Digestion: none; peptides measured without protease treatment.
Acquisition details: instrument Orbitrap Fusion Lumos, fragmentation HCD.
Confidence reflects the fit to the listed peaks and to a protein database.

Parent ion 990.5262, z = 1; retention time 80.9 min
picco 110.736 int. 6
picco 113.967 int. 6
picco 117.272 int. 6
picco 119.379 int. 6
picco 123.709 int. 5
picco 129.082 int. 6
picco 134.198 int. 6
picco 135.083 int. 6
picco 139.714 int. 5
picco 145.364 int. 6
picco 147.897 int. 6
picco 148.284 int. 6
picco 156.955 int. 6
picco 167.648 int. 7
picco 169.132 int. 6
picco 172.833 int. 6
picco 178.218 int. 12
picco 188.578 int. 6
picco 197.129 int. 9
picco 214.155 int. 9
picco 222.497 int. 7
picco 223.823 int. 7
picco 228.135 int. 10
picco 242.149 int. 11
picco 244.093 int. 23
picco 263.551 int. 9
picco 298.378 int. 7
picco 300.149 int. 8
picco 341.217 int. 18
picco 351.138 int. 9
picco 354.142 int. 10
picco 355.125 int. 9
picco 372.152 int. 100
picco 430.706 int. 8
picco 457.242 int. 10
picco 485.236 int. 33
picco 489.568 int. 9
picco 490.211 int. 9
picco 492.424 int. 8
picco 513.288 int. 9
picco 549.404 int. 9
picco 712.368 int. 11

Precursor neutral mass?
That works out to 989.519 Da: (m/z − 1.00728) × 1.

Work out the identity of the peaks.
b2 (244.093), b3 (372.152), b4 (485.236), b6 (712.368), a4 (457.242), internal-QIV (341.217)

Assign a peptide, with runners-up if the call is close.
NEQIVQIF 0.95

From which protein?
AT-rich interactive domain-containing protein 4A (ARID4A, P29374), residues 765 to 772.

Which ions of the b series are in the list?
b2, b3, b4 and b6.

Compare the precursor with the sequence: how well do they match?
Calc. m/z 990.5255, error +0.7 ppm.